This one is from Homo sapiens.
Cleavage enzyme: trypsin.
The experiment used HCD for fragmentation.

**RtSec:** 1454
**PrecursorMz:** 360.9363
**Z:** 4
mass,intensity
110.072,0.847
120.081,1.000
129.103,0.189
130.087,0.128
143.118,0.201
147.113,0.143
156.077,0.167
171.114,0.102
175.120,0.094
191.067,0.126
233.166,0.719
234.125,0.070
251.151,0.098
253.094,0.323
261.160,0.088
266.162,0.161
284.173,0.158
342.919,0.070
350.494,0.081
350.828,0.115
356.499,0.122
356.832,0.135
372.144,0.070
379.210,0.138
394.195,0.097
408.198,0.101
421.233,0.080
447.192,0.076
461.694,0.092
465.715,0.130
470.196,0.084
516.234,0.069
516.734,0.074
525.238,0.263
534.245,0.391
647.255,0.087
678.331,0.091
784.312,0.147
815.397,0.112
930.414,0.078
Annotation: 120.081 immonium F, 110.072 immonium H, 233.166 a2, 534.245 y8^2, 253.094 int HN(+0.98), 525.238 y8-H2O^2, 129.103 y1-H2O, 266.162 y2-H2O, 284.173 y2, 147.113 y1, 356.832 y8^3 13C, 465.715 y7^2, 130.087 y1-NH3, 356.499 y8^3, 815.397 y6, 408.198 y6^2, 251.151 int IH, 394.195 y9^3, 678.331 y5, 261.160 b2, 421.233 y3, 930.414 y7
Best hit: LFIHN(+0.98)HEQHHK - firm, 99%
Modified residues: deamidation on N5
Chemical formula: C65H93N21O17
Calculated monoisotopic mass: 1439.7058 Da
Mass error: +7.1 ppm
Explained intensity: 75%
Bond coverage: 8 of 10
Protein: Procollagen-lysine,2-oxoglutarate 5-dioxygenase 1 (PLOD1, Q02809)
Precursor neutral mass: 1439.716 Da
Order not fixed by the main ion series: L1-F2, E7-Q8